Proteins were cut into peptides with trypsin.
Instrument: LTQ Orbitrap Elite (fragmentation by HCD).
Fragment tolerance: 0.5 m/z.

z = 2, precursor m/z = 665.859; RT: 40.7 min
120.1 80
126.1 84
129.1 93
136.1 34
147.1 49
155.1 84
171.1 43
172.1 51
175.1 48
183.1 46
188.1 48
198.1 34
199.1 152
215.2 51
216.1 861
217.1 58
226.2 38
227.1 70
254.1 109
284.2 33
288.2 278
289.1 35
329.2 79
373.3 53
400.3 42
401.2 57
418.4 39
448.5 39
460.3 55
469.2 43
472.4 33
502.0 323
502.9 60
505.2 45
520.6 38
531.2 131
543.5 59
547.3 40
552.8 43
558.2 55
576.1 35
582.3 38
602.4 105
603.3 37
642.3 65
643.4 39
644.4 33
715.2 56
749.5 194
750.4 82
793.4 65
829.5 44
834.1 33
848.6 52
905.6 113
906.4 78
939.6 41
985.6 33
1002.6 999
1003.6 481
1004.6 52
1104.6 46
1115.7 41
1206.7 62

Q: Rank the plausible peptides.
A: TNIPGVFAAGDLR
Certainty: 99%

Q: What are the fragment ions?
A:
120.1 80 F immonium
126.1 84 unassigned
129.1 93 unassigned
136.1 34 unassigned
147.1 49 unassigned
155.1 84 unassigned
171.1 43 unassigned
172.1 51 unassigned
175.1 48 y1+
183.1 46 unassigned
188.1 48 a2+
198.1 34 b2-H2O+
199.1 152 b2-NH3+
215.2 51 unassigned
216.1 861 b2+
217.1 58 unassigned
226.2 38 unassigned
227.1 70 unassigned
254.1 109 unassigned
284.2 33 unassigned
288.2 278 y2+
289.1 35 unassigned
329.2 79 b3+
373.3 53 unassigned
400.3 42 unassigned
401.2 57 unassigned
418.4 39 unassigned
448.5 39 unassigned
460.3 55 y4+
469.2 43 unassigned
472.4 33 unassigned
502.0 323 y10++
502.9 60 unassigned
505.2 45 unassigned
520.6 38 unassigned
531.2 131 y5+
543.5 59 unassigned
547.3 40 unassigned
552.8 43 unassigned
558.2 55 unassigned
576.1 35 unassigned
582.3 38 b6+
602.4 105 y6+
603.3 37 y6+ M+1
642.3 65 unassigned
643.4 39 unassigned
644.4 33 unassigned
715.2 56 unassigned
749.5 194 y7+
750.4 82 y7+ M+1
793.4 65 unassigned
829.5 44 unassigned
834.1 33 unassigned
848.6 52 y8+
905.6 113 y9+
906.4 78 y9+ M+1
939.6 41 unassigned
985.6 33 y10-NH3+
1002.6 999 y10+
1003.6 481 y10+ M+1
1004.6 52 unassigned
1104.6 46 unassigned
1115.7 41 y11+
1206.7 62 unassigned

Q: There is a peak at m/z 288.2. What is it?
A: That's y2+ at m/z 288.2, in other words the last 2 residues (LR), charge 1+.

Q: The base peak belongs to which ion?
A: m/z 1002.6 is due to y10+, that is, the last 10 residues (PGVFAAGDLR), charge 1+.